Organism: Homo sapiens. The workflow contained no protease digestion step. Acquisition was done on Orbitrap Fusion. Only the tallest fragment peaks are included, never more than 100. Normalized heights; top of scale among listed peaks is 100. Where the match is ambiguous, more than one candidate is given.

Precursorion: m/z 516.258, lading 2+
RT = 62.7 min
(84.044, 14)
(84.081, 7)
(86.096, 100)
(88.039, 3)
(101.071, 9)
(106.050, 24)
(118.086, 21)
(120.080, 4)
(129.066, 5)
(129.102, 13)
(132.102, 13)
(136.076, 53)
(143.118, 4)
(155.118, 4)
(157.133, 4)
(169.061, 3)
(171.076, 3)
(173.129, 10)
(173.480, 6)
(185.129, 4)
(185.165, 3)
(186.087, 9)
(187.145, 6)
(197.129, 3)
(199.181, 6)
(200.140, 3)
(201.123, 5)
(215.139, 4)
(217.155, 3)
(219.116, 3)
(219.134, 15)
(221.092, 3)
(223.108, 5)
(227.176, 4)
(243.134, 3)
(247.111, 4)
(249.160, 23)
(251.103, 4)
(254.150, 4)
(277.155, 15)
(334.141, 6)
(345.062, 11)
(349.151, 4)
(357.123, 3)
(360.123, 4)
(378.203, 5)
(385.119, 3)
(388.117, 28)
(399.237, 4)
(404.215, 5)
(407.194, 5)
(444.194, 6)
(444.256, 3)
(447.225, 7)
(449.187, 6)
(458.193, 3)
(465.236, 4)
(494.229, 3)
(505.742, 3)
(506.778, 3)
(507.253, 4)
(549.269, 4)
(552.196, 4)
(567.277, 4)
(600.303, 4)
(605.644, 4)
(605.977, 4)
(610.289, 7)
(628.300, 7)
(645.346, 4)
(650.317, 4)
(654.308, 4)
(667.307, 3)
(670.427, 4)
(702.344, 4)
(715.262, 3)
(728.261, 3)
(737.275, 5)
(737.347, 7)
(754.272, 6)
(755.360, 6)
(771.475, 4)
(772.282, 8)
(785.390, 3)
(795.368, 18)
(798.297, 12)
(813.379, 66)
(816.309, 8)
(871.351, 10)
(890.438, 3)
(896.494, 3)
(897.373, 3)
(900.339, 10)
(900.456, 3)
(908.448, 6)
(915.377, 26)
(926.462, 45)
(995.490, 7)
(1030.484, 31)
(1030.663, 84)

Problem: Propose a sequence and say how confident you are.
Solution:
* YLTSYGQLS - very strong, 99%

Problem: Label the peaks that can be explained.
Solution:
- 84.044: Q-NH3 immonium
- 86.096: L/I immonium
- 88.039: y1-H2O
- 101.071: Q immonium
- 106.050: y1
- 136.076: Y immonium
- 186.087: int(GQ)
- 187.145: int(LT-CO)
- 197.129: int(LT-H2O)
- 201.123: y2-H2O
- 215.139: int(LT)
- 219.134: y2
- 221.092: int(YG)
- 223.108: int(SY-CO)
- 249.160: a2
- 251.103: int(SY)
- 277.155: b2
- 349.151: int(YGQ)
- 378.203: b3
- 404.215: y4
- 447.225: b4-H2O
- 465.236: b4
- 507.253: precursor-H2O++
- 549.269: y5-H2O
- 567.277: y5
- 600.303: a5
- 610.289: b5-H2O
- 628.300: b5
- 654.308: y6
- 667.307: b6-H2O
- 737.347: y7-H2O
- 755.360: y7
- 795.368: b7-H2O
- 813.379: b7
- 908.448: b8-H2O
- 926.462: b8